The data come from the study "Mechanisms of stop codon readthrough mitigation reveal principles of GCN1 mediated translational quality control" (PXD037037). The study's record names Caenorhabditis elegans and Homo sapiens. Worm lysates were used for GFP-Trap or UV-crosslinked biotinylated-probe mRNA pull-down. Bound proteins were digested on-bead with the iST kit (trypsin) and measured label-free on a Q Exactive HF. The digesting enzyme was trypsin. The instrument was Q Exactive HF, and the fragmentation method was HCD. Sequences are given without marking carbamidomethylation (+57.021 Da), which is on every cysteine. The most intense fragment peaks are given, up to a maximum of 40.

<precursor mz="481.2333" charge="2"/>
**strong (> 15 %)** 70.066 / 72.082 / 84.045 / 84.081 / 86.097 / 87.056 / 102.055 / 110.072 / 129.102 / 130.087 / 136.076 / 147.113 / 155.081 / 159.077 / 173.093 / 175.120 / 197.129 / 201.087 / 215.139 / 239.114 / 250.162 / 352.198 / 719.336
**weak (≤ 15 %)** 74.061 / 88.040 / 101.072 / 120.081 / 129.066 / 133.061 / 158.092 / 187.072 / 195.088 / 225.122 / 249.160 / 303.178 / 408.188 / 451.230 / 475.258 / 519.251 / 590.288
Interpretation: ELEASEQR, probability 0.99
Error: +0.8 ppm; Intensity explained: 33%; Backbone bonds with an ion: 5 of 7; Species: Caenorhabditis elegans; Observed mass: 960.452 Da
Explained peaks: immonium L/I = 86.097; a1 = 102.055; y1 = 175.120; a2 = 215.139; immonium E-18 = 84.045; y6 = 719.336; y5 = 590.288; b2-18 = 225.122; y4 = 519.251; y2 = 303.178; y1-17 = 158.092; immonium Q = 101.072